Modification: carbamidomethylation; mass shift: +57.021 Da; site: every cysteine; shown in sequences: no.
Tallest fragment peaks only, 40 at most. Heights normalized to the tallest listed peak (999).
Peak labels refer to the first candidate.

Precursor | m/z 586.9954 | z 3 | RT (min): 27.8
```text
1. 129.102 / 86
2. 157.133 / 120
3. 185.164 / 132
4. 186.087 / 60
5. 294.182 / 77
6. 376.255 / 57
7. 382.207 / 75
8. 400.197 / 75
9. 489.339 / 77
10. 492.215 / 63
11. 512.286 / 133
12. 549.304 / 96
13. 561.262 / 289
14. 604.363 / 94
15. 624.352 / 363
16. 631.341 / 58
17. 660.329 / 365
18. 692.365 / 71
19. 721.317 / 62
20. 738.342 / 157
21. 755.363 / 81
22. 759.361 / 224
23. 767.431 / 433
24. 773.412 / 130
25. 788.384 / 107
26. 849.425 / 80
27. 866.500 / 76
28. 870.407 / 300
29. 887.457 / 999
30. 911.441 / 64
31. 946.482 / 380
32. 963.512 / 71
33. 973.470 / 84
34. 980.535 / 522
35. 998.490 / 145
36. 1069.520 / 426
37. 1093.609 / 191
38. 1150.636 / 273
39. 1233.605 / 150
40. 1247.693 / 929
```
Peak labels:
  129.10 y1-H2O
  185.16 a2
  186.09 internal-NA
  376.26 y3
  382.21 internal-NPGI
  489.34 y4
  512.29 b5
  604.36 y5
  624.35 y11 2+
  767.43 y6
  866.50 y7
  963.51 y8-NH3
  980.54 y8
  1093.61 y9
  1150.64 y10
  1247.69 y11
Candidate: VLNANPGINVYDITKK
Match probability: 99%
Mods: none | Formula: C79H131N21O24 | Monoisotopic mass: 1757.9676 Da | Bonds covered: 9 of 15 | Precursor neutral mass: 1757.964 Da
Probable co-eluting peptide: VWNLVGEEAR (2+, m/z 586.81): b3 400.20, y5 561.26, y6 660.33, y7 773.41, y8 887.46, b9 998.49

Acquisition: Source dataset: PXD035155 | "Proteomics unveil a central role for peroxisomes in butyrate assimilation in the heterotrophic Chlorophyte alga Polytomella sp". This one is from Polytomella sp. SAG 198.80. Recorded for this sample: strain: SAG 198.80; material: cells; medium: HBP medium with butyrate (1 gC/L); time: exponential growth phase. Proteins were digested with trypsin. Instrument = Q Exactive HF.